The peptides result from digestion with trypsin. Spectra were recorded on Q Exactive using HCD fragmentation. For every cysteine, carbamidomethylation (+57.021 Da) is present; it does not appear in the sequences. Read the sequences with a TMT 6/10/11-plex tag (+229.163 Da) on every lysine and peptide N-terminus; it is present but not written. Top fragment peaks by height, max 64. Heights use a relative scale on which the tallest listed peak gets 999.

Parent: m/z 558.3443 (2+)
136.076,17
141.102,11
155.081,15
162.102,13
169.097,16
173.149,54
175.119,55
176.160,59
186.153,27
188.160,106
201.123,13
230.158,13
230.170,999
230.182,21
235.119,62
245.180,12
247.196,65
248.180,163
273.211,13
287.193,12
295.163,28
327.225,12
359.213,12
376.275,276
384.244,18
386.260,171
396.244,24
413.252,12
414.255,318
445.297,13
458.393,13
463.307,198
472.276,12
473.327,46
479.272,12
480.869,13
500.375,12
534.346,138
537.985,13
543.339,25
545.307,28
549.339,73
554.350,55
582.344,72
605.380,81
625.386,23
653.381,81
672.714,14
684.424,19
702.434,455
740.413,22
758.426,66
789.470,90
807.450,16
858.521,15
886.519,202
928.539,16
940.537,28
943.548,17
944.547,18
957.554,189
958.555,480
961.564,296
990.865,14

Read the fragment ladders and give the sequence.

Precursor (2+) at m/z 558.3443: neutral mass 1114.674 Da.

In the y series, reading runs from the C-terminus and begins at water plus a proton (19.018):
y1 376.275: +357.257 = K(+229.16)
y2 463.307: +87.032 = S
y3 534.346: +71.039 = A
y4 605.380: +71.034 = A
y5 702.434: +97.054 = P
y6 789.470: +87.036 = S
MH+ minus the last y ion: 326.21 = P with the terminal +229.16

b ladder, starting at 1.007 for a proton, read from the N-terminus:
b1 327.225: +326.218 = P with the terminal +229.16
b2 414.255: +87.030 = S
b4 582.344: +168.089 = a gap, perhaps A + P
b5 653.381: +71.037 = A
b6 740.413: +87.032 = S
From the last b ion to the whole peptide (MH+ - H2O): 357.26 = K(+229.16)

This spectrum was matched to PSPAASK, which has a computed mass of 1114.675 Da.

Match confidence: confident, 99%
Fragment assignments:
- tag ion, 230.170
- y(5), 702.434
- b(2), 414.255
- y(1), 376.275
- y(2), 463.307
- a(2), 386.260
- y(3), 534.346
- y(6), 789.470
- y(4), 605.380
- b(5), 653.381
- p-H2O 2+, 549.339
- b(4), 582.344
- a(4), 554.350
- b(2)-H2O, 396.244
- a(5), 625.386
- b(6), 740.413
- y(5)-H2O, 684.424
- y(2)-H2O, 445.297
- b(1), 327.225